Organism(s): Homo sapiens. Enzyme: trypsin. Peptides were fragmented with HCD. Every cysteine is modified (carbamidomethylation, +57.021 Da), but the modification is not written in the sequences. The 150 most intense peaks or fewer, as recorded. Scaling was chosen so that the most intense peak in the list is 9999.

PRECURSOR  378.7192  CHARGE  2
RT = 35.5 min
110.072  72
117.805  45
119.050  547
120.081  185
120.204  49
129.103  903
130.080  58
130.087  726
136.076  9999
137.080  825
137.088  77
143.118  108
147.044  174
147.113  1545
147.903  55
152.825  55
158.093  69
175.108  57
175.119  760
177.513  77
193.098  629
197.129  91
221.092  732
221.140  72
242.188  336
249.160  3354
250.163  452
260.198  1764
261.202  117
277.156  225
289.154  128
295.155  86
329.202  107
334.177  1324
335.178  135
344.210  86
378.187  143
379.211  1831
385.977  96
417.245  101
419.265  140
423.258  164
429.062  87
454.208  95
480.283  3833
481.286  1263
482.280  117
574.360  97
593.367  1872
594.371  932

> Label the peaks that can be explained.
y1 +K 147.11
y2 +I 260.20
y3 +Y 423.26
y4 +G 480.28
y5 +L 593.37
b2 +YL 277.16
b3 +G 334.18
y1-18 129.10
y1-17 130.09
y2-18 242.19
a2 249.16
internal GY-28 193.10
internal GY 221.09
imm Y 136.08
imm Y+i 137.08
a2+i 250.16
y2+i 261.20
b3+i 335.18
y4+i 481.29
y5+i 594.37

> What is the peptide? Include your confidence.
{"YLGYIK": "98%"}

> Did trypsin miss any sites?
Missed cleavages: none.

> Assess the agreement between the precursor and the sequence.
Theoretical m/z = 378.7182, thus error = +2.7 ppm.

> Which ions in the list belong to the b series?
b2 and b3.